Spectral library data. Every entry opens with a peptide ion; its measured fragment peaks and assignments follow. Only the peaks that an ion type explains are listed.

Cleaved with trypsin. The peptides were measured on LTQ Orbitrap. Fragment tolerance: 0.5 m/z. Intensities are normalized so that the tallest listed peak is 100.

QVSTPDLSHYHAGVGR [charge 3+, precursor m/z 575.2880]
436.98 15 y12(3+)
459.23 6 y5
548.71 36 y10(2+)
569.38 48 parent-18(3+)
596.34 8 y6
606.51 6 y11(2+)
610.22 16 b6-18
611.16 8 b6-18 M+1
654.90 100 y12(2+)
705.46 8 y13(2+)
749.00 77 y14(2+)
759.36 4 y7
Probability correct: 99%

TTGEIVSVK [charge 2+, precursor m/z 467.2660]
175.09 4 a2
203.02 9 b2
333.29 4 y3
389.18 3 b4
432.45 4 y4
458.46 100 parent-18(2+)
545.45 3 y5
546.48 2 y5 M+1
601.40 4 b6
731.45 33 y7
732.60 11 y7 M+1
Probability correct: 99%

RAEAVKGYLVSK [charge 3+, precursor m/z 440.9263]
128.98 10 y1-18 or a1
147.05 4 y1
234.06 6 y2
347.86 8 b7-18(2+)
357.10 24 b3
358.26 4 b3 M+1
397.86 23 y7(2+)
428.09 18 b4
435.00 10 parent-18(3+)
482.88 22 y9(2+)
527.21 100 b5
528.22 26 b5 M+1
544.37 21 b10(2+)
578.82 7 b11-18(2+)
587.69 10 b11(2+)
609.21 6 y5
655.33 12 b6
666.27 42 y6
667.31 14 y6 M+1
794.26 5 y7
Probability correct: 99%

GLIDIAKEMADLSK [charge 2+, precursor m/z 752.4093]
347.13 57 y3
398.96 18 b4
462.21 16 y4
512.21 18 b5
533.19 21 y5
553.24 17 y10(2+)
583.15 26 b6
610.95 64 y11(2+)
664.28 31 y6
667.47 60 y12(2+)
743.56 64 parent-18(2+)
775.28 14 y7-18
793.31 65 y7
794.30 26 y7 M+1
840.35 19 b8
921.36 64 y8
922.37 22 y8 M+1
971.49 16 b9
992.40 100 y9
993.34 48 y9 M+1
1042.23 21 b10
1105.44 35 y10
1106.47 18 y10 M+1
1157.29 93 b11
1158.27 50 b11 M+1
1220.27 27 y11
1221.40 13 y11 M+1
1270.50 30 b12
1271.41 13 b12 M+1
Probability correct: 99%